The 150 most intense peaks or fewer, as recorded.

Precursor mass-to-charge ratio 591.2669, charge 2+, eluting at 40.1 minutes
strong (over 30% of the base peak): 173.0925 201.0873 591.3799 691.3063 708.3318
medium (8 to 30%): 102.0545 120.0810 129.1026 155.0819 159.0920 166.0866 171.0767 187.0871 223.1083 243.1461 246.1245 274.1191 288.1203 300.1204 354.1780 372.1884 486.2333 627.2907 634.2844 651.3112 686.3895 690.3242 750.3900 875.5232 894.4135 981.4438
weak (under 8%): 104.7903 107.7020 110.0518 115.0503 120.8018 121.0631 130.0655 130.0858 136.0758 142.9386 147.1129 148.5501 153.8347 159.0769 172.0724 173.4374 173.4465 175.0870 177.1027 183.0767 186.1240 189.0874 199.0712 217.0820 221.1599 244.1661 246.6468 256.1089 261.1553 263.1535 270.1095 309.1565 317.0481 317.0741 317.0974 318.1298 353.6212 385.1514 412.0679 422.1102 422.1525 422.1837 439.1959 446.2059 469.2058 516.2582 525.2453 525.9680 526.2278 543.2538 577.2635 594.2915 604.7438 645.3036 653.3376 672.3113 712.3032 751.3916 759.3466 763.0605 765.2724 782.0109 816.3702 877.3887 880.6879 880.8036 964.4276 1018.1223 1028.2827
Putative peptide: AESWGGKENGF - 99%
Modified residues: none
Error: +3.7 ppm
Explained intensity: 54%
Taxon: Homo sapiens
Assignments:
m/z 166.0866: y(1)
m/z 223.1083: y(2)
m/z 594.2915: y(5)
m/z 651.3112: y(6)
m/z 708.3318: y(7)
m/z 894.4135: y(8)
m/z 981.4438: y(9)
m/z 201.0873: b(2)
m/z 288.1203: b(3)
m/z 577.2635: y(5)-NH3
m/z 634.2844: y(6)-NH3
m/z 690.3242: y(7)-H2O
m/z 691.3063: y(7)-NH3
m/z 877.3887: y(8)-NH3
m/z 439.1959: y(8)-NH3^2
m/z 183.0767: b(2)-H2O
m/z 270.1095: b(3)-H2O
m/z 173.0925: a(2)
m/z 115.0503: internal GG
m/z 172.0724: internal NG
m/z 186.1240: internal GK
m/z 189.0874: internal ES-CO
m/z 199.0712: internal ES-H2O
m/z 217.0820: internal ES
m/z 243.1461: internal GGK
m/z 246.1245: internal SW-CO
m/z 256.1089: internal SW-H2O
m/z 274.1191: internal SW
m/z 354.1780: internal KEN-H2O
m/z 372.1884: internal KEN
m/z 102.0545: imm. E
m/z 120.0810: imm. F
m/z 159.0920: imm. W

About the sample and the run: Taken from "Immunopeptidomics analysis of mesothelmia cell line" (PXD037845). Organism(s): Homo sapiens. No protease was used to prepare these peptides. The instrument was Orbitrap Fusion.